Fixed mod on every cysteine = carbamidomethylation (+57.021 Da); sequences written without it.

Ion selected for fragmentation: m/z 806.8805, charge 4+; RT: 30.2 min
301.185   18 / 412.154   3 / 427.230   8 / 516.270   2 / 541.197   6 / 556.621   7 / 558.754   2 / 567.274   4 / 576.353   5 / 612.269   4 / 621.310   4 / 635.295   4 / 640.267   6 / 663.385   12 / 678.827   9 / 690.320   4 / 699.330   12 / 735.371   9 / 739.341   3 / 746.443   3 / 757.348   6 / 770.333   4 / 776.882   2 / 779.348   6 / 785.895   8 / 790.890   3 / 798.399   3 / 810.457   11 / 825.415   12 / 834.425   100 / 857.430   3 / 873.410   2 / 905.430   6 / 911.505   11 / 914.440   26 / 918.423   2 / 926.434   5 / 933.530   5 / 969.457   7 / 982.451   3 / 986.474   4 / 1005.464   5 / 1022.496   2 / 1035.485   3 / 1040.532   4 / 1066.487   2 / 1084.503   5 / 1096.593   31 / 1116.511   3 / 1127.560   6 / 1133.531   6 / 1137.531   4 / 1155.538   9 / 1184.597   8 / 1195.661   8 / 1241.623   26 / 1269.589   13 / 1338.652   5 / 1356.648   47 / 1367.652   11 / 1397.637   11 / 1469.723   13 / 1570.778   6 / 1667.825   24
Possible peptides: {"TYM(ox)EVKGTGTANQCPTIDGGSETFSFKPGK": "very high, 99%"}
Modified residues: oxidation on M3
Calculated monoisotopic mass: 3223.4802 Da
Mass error: +3.9 ppm
Share of listed intensity explained: 80%
Bond coverage: 21 of 29
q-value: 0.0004
Source protein: Oxygen-evolving enhancer protein 1-1, chloroplastic (PSBO1, P23321)
Location: 101-130
Protein's organism: Arabidopsis thaliana
Residues whose order the peaks leave open: T1-M3, K6-T8, G9-T10, F26-K27, P28-K30
Peak annotations:
301.185  y3
576.353  y5
663.385  y6
810.457  y7
911.505  y8
1040.532  y9
1127.560  y10
1184.597  y11
1241.623  y12
621.310  y12(2+)
1356.648  y13
678.827  y13(2+)
1469.723  y14
735.371  y14(2+)
1570.778  y15
785.895  y15(2+)
1667.825  y16
834.425  y16(2+)
556.621  y16(3+)
914.440  y17(2+)
1035.485  y19(2+)
412.154  b3
541.197  b4
640.267  b5
926.434  b8
1084.503  b10
1155.538  b11
1269.589  b12
635.295  b12(2+)
1397.637  b13
699.330  b13(2+)
779.348  b14(2+)
1338.652  y13-H2O
776.882  y15-H2O(2+)
825.415  y16-H2O(2+)
905.430  y17-H2O(2+)
969.457  y18-H2O(2+)
1066.487  b10-H2O
1137.531  b11-H2O
690.320  b13-H2O(2+)
770.333  b14-H2O(2+)
612.269  a5

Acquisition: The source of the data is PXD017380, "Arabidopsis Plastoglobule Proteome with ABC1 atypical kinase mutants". The sample was taken from Arabidopsis thaliana. Sample conditions: strain: Col-0; time: 2.5 weeks growth; medium: soil, 16 hour photoperiod. For digestion, trypsin was used. Source instrument: Q Exactive.